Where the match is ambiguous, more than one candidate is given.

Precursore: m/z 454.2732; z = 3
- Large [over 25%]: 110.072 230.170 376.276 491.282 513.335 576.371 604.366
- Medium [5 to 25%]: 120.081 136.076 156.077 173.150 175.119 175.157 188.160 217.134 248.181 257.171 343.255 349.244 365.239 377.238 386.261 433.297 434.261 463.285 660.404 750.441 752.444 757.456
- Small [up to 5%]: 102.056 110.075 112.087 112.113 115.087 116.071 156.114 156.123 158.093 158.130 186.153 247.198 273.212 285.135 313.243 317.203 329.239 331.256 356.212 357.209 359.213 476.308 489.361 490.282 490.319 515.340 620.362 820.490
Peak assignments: y(1) +K[TMT6plex] (376.276); y(2) +H (513.335); y(2)++ (257.171); y(3) +F (660.404); y(4) +P (757.456); b(1) +[TMT6plex]-F (377.238); b(2) +G (434.261); b(3) +G (491.282); b(4) +L (604.366); a(1) (349.244); a(3) (463.285); a(4) (576.371); internal-FH (285.135); imm. H (110.072); imm. F (120.081); cleaved tag (230.170)
Best match: [TMT6plex]-FGGLPFHK[TMT6plex] [99%]
Formula: C61[13C]8H103N13[15N]2O13 | Calculated mass: 1359.8069 Da | Precursor mass error: -6.7 ppm | Cleavages seen: 7 of 7 | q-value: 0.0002 | Residues whose order the peaks leave open: none

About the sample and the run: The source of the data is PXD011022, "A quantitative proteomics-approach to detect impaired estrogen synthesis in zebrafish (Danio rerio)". The sample material stems from Danio rerio. Sample conditions: material: testis; time: 21 days exposure. The proteins had been digested by trypsin. MS instrument: Q Exactive.